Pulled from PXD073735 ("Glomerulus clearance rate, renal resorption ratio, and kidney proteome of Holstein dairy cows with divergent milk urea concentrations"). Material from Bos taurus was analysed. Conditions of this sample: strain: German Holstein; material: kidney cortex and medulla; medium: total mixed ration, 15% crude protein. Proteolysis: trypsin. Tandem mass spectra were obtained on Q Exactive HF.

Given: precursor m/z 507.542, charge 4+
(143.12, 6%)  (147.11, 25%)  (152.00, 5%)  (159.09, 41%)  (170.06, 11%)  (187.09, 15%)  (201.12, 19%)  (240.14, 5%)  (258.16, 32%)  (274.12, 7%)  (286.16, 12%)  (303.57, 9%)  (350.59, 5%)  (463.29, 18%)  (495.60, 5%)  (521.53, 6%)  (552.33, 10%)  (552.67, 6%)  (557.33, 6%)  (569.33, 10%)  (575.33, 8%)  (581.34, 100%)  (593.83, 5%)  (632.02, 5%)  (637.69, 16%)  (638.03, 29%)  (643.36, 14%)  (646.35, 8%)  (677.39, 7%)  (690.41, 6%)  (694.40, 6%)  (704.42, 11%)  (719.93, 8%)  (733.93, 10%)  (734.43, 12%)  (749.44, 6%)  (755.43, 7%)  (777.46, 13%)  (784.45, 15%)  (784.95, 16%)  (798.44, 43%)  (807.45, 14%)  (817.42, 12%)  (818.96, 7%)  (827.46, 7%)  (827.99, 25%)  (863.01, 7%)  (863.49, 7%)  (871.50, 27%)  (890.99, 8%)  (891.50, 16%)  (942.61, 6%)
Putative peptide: VWSTFLRPDLVRPALEK [0.99]
Modifications: none
Intensity explained: 46%
Cleavages seen: 8 of 16
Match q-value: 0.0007
Protein's organism: Bos taurus
Residues the ladder does not order: F5-R7, P8-D9, L10-R12, P13-E16
Explained peaks: y1 (147.11), imm(W) (159.09), a2 (258.16), internal WS (274.12), b2 (286.16), y8^2 (463.29), y14^3 (552.33), y5 (557.33), y10^2 (569.33), y15^3 (581.34), y16^3 (643.36), y13^2 (777.46), y14^2 (827.99), y15^2 (871.50)